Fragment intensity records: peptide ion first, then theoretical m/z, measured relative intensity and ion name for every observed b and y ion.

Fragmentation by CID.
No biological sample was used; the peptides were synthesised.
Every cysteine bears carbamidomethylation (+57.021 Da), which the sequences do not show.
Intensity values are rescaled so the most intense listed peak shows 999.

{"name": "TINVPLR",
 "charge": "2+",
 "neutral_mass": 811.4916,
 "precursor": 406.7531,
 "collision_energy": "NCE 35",
 "peakList": [[175.119,5,"y1+"],[215.139,302,"b2+"],[288.203,2,"y2+"],[299.687,13,"y5++"],[329.182,63,"b3+"],[356.229,9,"y6++"],[385.256,184,"y3+"],[428.250,94,"b4+"],[484.324,79,"y4+"],[525.303,1,"b5+"],[598.367,999,"y5+"],[638.387,5,"b6+"],[711.451,2,"y6+"]]}

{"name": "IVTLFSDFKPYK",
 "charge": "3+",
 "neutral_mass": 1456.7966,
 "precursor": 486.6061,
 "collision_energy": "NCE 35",
 "peakList": [[147.113,2,"y1+"],[204.118,1,"y3++"],[213.160,72,"b2+"],[268.166,2,"y4++"],[310.176,1,"y2+"],[314.207,8,"b3+"],[341.700,65,"y5++"],[399.213,4,"y6++"],[407.229,10,"y3+"],[427.292,3,"b4+"],[442.729,14,"y7++"],[516.263,32,"y8++"],[526.295,1,"b9++"],[535.324,1,"y4+"],[572.805,45,"y9++"],[574.360,5,"b5+"],[623.329,999,"y10++"],[656.353,4,"b11++"],[661.392,1,"b6+"],[672.864,66,"y11++"],[682.392,3,"y5+"],[776.419,3,"b7+"],[797.419,1,"y6+"],[884.451,2,"y7+"],[923.487,1,"b8+"],[1031.520,2,"y8+"],[1051.582,1,"b9+"],[1148.635,1,"b10+"]]}

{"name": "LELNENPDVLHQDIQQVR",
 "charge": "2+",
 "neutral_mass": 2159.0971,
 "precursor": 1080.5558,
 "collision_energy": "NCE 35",
 "peakList": [[402.246,52,"y3+"],[470.261,30,"b4+"],[530.305,118,"y4+"],[599.304,45,"b5+"],[618.346,22,"y10++"],[643.389,430,"y5+"],[675.860,7,"y11++"],[713.346,101,"b6+"],[724.386,160,"y12++"],[758.416,265,"y6+"],[759.365,208,"b13++"],[781.408,256,"y13++"],[810.399,14,"b7+"],[815.907,6,"b14++"],[845.929,35,"y14++"],[886.474,417,"y7+"],[902.950,33,"y15++"],[925.426,84,"b8+"],[943.966,17,"b16++"],[993.500,35,"b17++"],[1023.533,754,"y8+"],[1024.495,999,"b9+"],[1136.617,513,"y9+"],[1137.579,771,"b10+"],[1235.686,281,"y10+"],[1274.638,180,"b11+"],[1350.712,56,"y11+"],[1402.696,86,"b12+"],[1447.765,486,"y12+"],[1517.723,115,"b13+"],[1561.808,88,"y13+"],[1630.807,44,"b14+"],[1690.851,7,"y14+"],[1758.866,13,"b15+"],[1804.894,3,"y15+"],[1886.924,8,"b16+"],[1917.978,2,"y16+"],[1985.993,8,"b17+"]]}

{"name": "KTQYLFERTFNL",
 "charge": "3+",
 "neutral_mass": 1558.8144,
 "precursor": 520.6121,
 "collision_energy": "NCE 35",
 "peakList": [[230.150,4,"b2+"],[246.145,29,"y2+"],[261.140,3,"b4++"],[317.682,33,"b5++"],[358.208,6,"b3+"],[390.206,16,"y6++"],[391.216,24,"b6++"],[393.213,18,"y3+"],[455.737,40,"b7++"],[463.740,54,"y7++"],[494.261,14,"y4+"],[520.282,1,"y8++"],[521.272,1,"b4+"],[533.788,32,"b8++"],[584.311,37,"b9++"],[601.814,7,"y9++"],[634.356,57,"b5+"],[650.362,18,"y5+"],[657.846,135,"b10++"],[714.867,999,"b11++"],[779.405,25,"y6+"],[781.424,12,"b6+"],[910.467,12,"b7+"],[926.473,22,"y7+"],[1039.557,1,"y8+"],[1202.620,1,"y9+"]]}

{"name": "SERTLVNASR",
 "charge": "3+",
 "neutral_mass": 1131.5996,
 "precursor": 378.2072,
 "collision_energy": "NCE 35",
 "peakList": [[167.098,1,"y3++"],[175.119,10,"y1+"],[187.095,19,"b3++"],[217.082,31,"b2+"],[224.119,219,"y4++"],[237.619,4,"b4++"],[262.151,147,"y2+"],[273.653,135,"y5++"],[294.161,132,"b5++"],[333.188,255,"y3+"],[343.695,673,"b6++"],[373.183,16,"b3+"],[400.717,124,"b7++"],[436.235,77,"b8++"],[447.231,999,"y4+"],[458.770,138,"y8++"],[474.231,20,"b4+"],[479.751,13,"b9++"],[523.291,7,"y9++"],[546.299,88,"y5+"],[587.315,299,"b5+"],[659.383,1,"y6+"],[686.383,166,"b6+"],[760.431,1,"y7+"],[800.426,3,"b7+"]]}

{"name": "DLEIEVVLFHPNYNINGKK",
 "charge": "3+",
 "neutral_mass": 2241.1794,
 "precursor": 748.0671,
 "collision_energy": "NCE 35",
 "peakList": [[223.640,1,"y4++"],[229.118,54,"b2+"],[275.208,2,"y2+"],[280.182,2,"y5++"],[332.229,5,"y3+"],[337.203,1,"y6++"],[358.161,155,"b3+"],[446.272,6,"y4+"],[471.245,74,"b4+"],[524.283,85,"y9++"],[559.356,7,"y5+"],[592.812,109,"y10++"],[598.322,12,"b10++"],[600.288,72,"b5+"],[666.346,456,"y11++"],[699.356,96,"b6+"],[722.888,312,"y12++"],[772.423,214,"y13++"],[785.401,7,"b13++"],[798.424,71,"b7+"],[821.957,449,"y14++"],[836.462,14,"y7+"],[842.422,10,"b14++"],[886.478,999,"y15++"],[911.508,59,"b8+"],[950.505,11,"y8+"],[955.986,6,"b16++"],[984.497,21,"b17++"],[1007.541,691,"y17++"],[1047.558,50,"y9+"],[1048.544,44,"b18++"],[1058.577,38,"b9+"],[1064.083,5,"y18++"],[1184.617,8,"y10+"],[1195.636,24,"b10+"],[1292.688,2,"b11+"],[1331.686,1,"y11+"],[1444.770,1,"y12+"],[1543.838,1,"y13+"],[1569.795,1,"b13+"],[1796.922,1,"b15+"]]}

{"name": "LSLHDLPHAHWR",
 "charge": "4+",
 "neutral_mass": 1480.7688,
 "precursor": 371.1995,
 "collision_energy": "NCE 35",
 "peakList": [[175.119,3,"y1+"],[181.103,1,"y2++"],[190.436,1,"y4+++"],[201.123,23,"b2+"],[226.137,7,"b4++"],[236.123,1,"y5+++"],[249.632,8,"y3++"],[268.474,3,"y6+++"],[283.650,9,"b5++"],[285.151,22,"y4++"],[305.168,4,"b8+++"],[306.168,17,"y7+++"],[314.207,1,"b3+"],[340.192,4,"b6++"],[344.510,2,"y8+++"],[353.680,14,"y5++"],[361.198,6,"y2+"],[388.719,1,"b7++"],[390.197,128,"y9+++"],[402.207,44,"y6++"],[427.892,297,"y10+++"],[436.560,6,"b11+++"],[451.266,31,"b4+"],[456.902,999,"y11+++"],[457.248,999,"b8++"],[458.749,29,"y7++"],[492.767,3,"b9++"],[498.257,9,"y3+"],[516.262,33,"y8++"],[561.296,1,"b10++"],[566.293,11,"b5+"],[569.294,8,"y4+"],[584.792,39,"y9++"],[641.334,1,"y10++"],[654.336,1,"b11++"],[679.377,1,"b6+"],[706.353,1,"y5+"],[776.430,1,"b7+"],[803.406,1,"y6+"],[916.490,1,"y7+"],[984.526,1,"b9+"]]}

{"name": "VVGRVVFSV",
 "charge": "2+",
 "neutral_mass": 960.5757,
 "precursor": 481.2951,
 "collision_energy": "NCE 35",
 "peakList": [[199.144,201,"b2+"],[205.118,364,"y2+"],[256.166,4,"b3+"],[256.171,4,"b5++"],[305.705,5,"b6++"],[352.187,527,"y3+"],[379.240,48,"b7++"],[382.227,9,"y7++"],[412.267,45,"b4+"],[422.756,476,"b8++"],[431.761,53,"y8++"],[451.255,45,"y4+"],[511.335,110,"b5+"],[550.324,21,"y5+"],[610.404,999,"b6+"],[706.425,9,"y6+"],[757.472,753,"b7+"],[763.446,856,"y7+"],[844.504,274,"b8+"],[862.515,61,"y8+"]]}

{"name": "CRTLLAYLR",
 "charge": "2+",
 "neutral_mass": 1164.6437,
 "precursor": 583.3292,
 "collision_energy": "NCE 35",
 "peakList": [[175.119,316,"y1+"],[266.139,21,"b4++"],[288.203,119,"y2+"],[317.139,184,"b2+"],[318.197,40,"y5++"],[358.200,26,"b6++"],[418.187,131,"b3+"],[439.731,136,"b7++"],[451.266,252,"y3+"],[496.273,105,"b8++"],[503.314,143,"y8++"],[522.303,468,"y4+"],[531.271,58,"b4+"],[635.388,410,"y5+"],[644.355,261,"b5+"],[715.392,637,"b6+"],[748.472,437,"y6+"],[849.519,999,"y7+"],[878.455,829,"b7+"],[991.539,912,"b8+"]]}

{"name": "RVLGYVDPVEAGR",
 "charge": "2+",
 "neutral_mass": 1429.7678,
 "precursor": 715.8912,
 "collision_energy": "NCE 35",
 "peakList": [[232.140,2,"y2+"],[256.177,1,"b2+"],[303.178,64,"y3+"],[314.674,1,"y6++"],[369.261,3,"b3+"],[372.188,2,"y7++"],[402.224,1,"b7++"],[426.282,5,"b4+"],[432.220,5,"y4+"],[450.751,4,"b8++"],[500.285,2,"b9++"],[503.254,2,"y9++"],[531.289,3,"y5+"],[564.806,3,"b10++"],[588.306,4,"y11++"],[589.346,8,"b5+"],[600.325,4,"b11++"],[628.341,999,"y6+"],[637.841,3,"y12++"],[688.414,47,"b6+"],[743.368,10,"y7+"],[803.441,924,"b7+"],[842.437,8,"y8+"],[900.494,3,"b8+"],[999.562,17,"b9+"],[1005.500,5,"y9+"],[1062.521,9,"y10+"],[1128.605,60,"b10+"],[1175.605,13,"y11+"],[1199.642,7,"b11+"],[1256.663,14,"b12+"],[1274.674,19,"y12+"]]}

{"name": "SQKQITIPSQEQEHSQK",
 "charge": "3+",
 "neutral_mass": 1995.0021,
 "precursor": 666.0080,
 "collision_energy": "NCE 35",
 "peakList": [[216.098,47,"b2+"],[250.135,1,"y4++"],[275.171,26,"y2+"],[293.171,15,"b5++"],[343.695,17,"b6++"],[344.193,24,"b3+"],[362.203,49,"y3+"],[378.685,9,"y6++"],[400.237,9,"b7++"],[443.207,14,"y7++"],[472.251,85,"b4+"],[492.280,8,"b9++"],[499.262,67,"y4+"],[507.236,25,"y8++"],[550.752,31,"y9++"],[556.309,39,"b10++"],[585.336,97,"b5+"],[599.278,999,"y10++"],[628.305,70,"y5+"],[686.383,45,"b6+"],[706.344,210,"y12++"],[749.381,4,"b13++"],[756.363,56,"y6+"],[762.886,290,"y13++"],[799.467,259,"b7+"],[826.916,309,"y14++"],[861.426,29,"b15++"],[885.406,67,"y7+"],[890.963,413,"y15++"],[896.520,16,"b8+"],[925.456,66,"b16++"],[983.552,11,"b9+"],[1013.465,18,"y8+"],[1100.497,26,"y9+"],[1111.611,11,"b10+"],[1197.549,205,"y10+"],[1240.653,1,"b11+"],[1310.634,12,"y11+"],[1368.712,3,"b12+"],[1411.681,4,"y12+"],[1497.754,1,"b13+"]]}

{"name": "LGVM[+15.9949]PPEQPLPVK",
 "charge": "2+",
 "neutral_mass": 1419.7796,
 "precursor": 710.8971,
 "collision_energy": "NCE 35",
 "peakList": [[246.181,3,"y2+"],[270.181,51,"b3+"],[341.218,2,"y6++"],[343.234,85,"y3+"],[417.217,274,"b4+"],[454.266,14,"y8++"],[456.318,5,"y4+"],[502.792,100,"y9++"],[514.269,19,"b5+"],[553.371,72,"y5+"],[576.310,323,"y10++"],[611.322,3,"b6+"],[625.844,62,"y11++"],[654.355,26,"y12++"],[681.429,24,"y6+"],[740.365,20,"b7+"],[810.472,11,"y7+"],[868.423,62,"b8+"],[907.525,74,"y8+"],[965.476,7,"b9+"],[1004.578,999,"y9+"],[1078.560,100,"b10+"],[1151.613,26,"y10+"],[1175.613,2,"b11+"],[1250.681,1,"y11+"],[1274.681,34,"b12+"]]}

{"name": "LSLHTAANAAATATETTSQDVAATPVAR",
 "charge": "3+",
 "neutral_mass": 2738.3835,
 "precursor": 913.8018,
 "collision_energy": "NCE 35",
 "peakList": [[272.166,6,"y5++"],[312.179,7,"b6++"],[314.207,6,"b3+"],[343.203,8,"y7++"],[345.224,27,"y3+"],[440.238,6,"b9++"],[442.277,470,"y4+"],[450.251,11,"y9++"],[451.266,7,"b4+"],[511.275,18,"b11++"],[514.280,7,"y10++"],[543.325,476,"y5+"],[552.314,29,"b5+"],[597.317,21,"b13++"],[608.320,19,"y12++"],[614.362,367,"y6+"],[623.351,22,"b6+"],[647.841,13,"b14++"],[658.844,22,"y13++"],[685.399,363,"y7+"],[694.388,31,"b7+"],[723.365,31,"y14++"],[762.886,48,"b16++"],[784.468,144,"y8+"],[808.431,37,"b8+"],[809.408,17,"y16++"],[813.410,75,"b17++"],[856.926,25,"b18++"],[859.931,21,"y17++"],[879.468,35,"b9+"],[895.450,894,"y18++"],[899.495,97,"y9+"],[930.969,4,"y19++"],[966.487,28,"y20++"],[978.469,201,"b20++"],[1021.543,78,"b11+"],[1023.509,27,"y21++"],[1028.003,411,"b21++"],[1059.027,22,"y22++"],[1063.522,434,"b22++"],[1099.040,694,"b23++"],[1114.585,78,"y11+"],[1122.590,54,"b12+"],[1145.069,15,"y24++"],[1149.564,999,"b24++"],[1193.627,17,"b13+"],[1198.090,21,"b25++"],[1213.599,8,"y25++"],[1215.633,35,"y12+"],[1270.141,24,"y26++"],[1283.143,67,"b27++"],[1294.675,16,"b14+"],[1313.657,3,"y27++"],[1316.680,44,"y13+"],[1423.718,9,"b15+"],[1445.723,6,"y14+"],[1524.765,3,"b16+"],[1617.808,7,"y16+"]]}

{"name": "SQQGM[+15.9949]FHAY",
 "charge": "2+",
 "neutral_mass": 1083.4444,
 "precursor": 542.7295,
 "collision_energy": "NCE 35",
 "peakList": [[182.081,99,"y1+"],[216.098,537,"b2+"],[253.118,56,"y2+"],[269.126,84,"y4++"],[344.156,142,"b3+"],[371.155,2,"y6++"],[390.177,117,"y3+"],[401.178,26,"b4+"],[416.674,38,"b7++"],[435.184,207,"y7++"],[452.193,254,"b8++"],[499.213,68,"y8++"],[537.246,1,"y4+"],[548.213,21,"b5+"],[684.281,71,"y5+"],[695.282,37,"b6+"],[741.302,800,"y6+"],[832.341,74,"b7+"],[869.361,999,"y7+"],[903.378,82,"b8+"],[997.420,1,"y8+"]]}